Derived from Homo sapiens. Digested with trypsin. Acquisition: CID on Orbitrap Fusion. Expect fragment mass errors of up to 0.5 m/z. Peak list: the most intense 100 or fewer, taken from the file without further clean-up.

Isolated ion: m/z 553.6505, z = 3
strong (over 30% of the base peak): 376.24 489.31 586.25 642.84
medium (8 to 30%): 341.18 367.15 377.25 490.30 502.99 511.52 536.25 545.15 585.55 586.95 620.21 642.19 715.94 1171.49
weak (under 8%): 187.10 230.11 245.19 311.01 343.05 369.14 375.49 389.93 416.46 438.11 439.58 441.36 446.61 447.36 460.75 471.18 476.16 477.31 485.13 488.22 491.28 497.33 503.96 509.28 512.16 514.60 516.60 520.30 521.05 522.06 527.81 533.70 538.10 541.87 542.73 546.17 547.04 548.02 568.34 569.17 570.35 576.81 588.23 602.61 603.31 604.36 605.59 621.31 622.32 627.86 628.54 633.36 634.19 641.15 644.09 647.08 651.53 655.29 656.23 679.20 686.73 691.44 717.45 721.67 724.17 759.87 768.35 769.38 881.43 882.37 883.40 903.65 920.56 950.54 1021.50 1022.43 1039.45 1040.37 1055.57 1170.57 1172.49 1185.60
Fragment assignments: y1 376.24; y2 489.31; y3 620.21; y4 691.44; y7++ 502.99; b2 230.11; b5 568.34; b6 655.29; b7 768.35; b8 881.43; b10 1039.45; b11 1170.57; b11++ 586.25; b12++ 642.19; b10-H2O++ 511.52; y1 13C 377.25; b5 13C 569.17; y3 13C 621.31; b6 13C 656.23
Call: NDPQLSLISAMIK[+229.1629]
Probability correct: 99%
PTMs: a TMT 6/10/11-plex tag on K13
Elemental formula: C70[13C]4H128N17[15N]O22S
Explained intensity: 36%
Bond coverage: 9 of 12
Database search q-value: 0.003
Organism: Homo sapiens
Order taken from the database: N1-D2, P3-L5